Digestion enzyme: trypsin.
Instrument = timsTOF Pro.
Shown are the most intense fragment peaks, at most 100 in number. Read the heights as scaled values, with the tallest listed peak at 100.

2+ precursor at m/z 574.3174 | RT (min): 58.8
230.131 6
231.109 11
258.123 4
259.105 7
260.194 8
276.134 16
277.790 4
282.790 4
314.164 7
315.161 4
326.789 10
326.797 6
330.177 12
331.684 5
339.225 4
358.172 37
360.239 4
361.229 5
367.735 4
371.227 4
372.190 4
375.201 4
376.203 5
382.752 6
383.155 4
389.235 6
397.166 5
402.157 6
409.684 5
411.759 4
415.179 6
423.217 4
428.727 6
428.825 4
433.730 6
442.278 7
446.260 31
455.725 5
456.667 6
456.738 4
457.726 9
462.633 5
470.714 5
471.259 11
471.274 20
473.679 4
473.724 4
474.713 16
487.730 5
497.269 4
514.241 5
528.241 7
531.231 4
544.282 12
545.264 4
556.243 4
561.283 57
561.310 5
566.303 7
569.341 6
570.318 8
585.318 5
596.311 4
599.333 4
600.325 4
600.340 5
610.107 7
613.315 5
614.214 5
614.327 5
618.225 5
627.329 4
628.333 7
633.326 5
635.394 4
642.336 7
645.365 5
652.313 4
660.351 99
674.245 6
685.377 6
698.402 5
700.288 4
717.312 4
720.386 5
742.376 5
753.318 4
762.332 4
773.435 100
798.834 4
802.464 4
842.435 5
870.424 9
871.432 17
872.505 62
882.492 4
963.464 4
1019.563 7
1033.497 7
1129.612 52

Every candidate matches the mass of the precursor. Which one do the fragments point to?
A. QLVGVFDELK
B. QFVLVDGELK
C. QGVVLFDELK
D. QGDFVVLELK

QFVLVDGELK, option B. The counts of b and y ions that match are 3 for A, 10 for B, 3 for C and 3 for D.

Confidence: 99%
Ion assignments: b2-H2O = 258.12; b2-NH3 = 259.11; y2 = 260.19; b2 = 276.13; b3-NH3 = 358.17; y3-H2O = 371.23; b3 = 375.20; y3 = 389.24; internal DGEL = 415.18; y4 = 446.26; b4-NH3 = 471.26; y5 = 561.28; b5-H2O = 569.34; b5-NH3 = 570.32; y6-H2O = 642.34; y6 = 660.35; b7-NH3 = 742.38; y7 = 773.44; b8-H2O = 870.42; b8-NH3 = 871.43; y8 = 872.51; y9 = 1019.56